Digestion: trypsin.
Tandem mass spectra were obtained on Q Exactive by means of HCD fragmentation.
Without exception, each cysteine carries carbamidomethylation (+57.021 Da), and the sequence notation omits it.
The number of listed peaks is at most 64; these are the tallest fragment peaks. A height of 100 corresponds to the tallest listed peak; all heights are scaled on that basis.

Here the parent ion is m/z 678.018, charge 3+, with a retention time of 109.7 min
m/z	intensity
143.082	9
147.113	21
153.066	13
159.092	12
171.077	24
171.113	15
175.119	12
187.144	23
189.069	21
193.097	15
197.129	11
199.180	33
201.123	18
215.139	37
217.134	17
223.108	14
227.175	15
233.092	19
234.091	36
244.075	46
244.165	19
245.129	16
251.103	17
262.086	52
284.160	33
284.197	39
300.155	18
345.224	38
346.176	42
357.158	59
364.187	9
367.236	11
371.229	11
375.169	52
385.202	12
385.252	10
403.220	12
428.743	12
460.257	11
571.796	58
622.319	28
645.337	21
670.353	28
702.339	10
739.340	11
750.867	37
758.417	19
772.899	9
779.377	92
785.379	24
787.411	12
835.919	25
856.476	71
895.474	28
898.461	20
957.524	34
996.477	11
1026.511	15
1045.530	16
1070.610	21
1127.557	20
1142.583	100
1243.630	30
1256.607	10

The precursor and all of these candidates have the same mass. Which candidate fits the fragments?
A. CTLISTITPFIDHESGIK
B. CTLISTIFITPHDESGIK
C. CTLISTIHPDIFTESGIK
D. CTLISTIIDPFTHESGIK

Selected: A, CTLISTITPFIDHESGIK. Totals of matched b and y ions: 12 for A, 7 for B, 6 for C and 7 for D.

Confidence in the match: 0.99
Fragment annotation: 147.113 y1; 234.091 a2; 244.075 b2-H2O; 262.086 b2; 346.176 internal TPF; 357.158 b3-H2O; 375.169 b3; 403.220 internal STIT; 571.796 y10²⁺; 622.319 y11²⁺; 670.353 y6; 739.340 internal PFIDHE; 772.899 y14²⁺; 785.379 y7; 898.461 y8; 1045.530 y9; 1142.583 y10; 1243.630 y11
Probable co-eluting peptide: YSLIGPFETMHLNADGIR/3 at m/z 678.68, with 175.119 y1; 251.103 b2; 345.224 y3; 364.187 b3; 758.417 y7; 895.474 y8; 1026.511 y9; 1127.557 y10; 1256.607 y11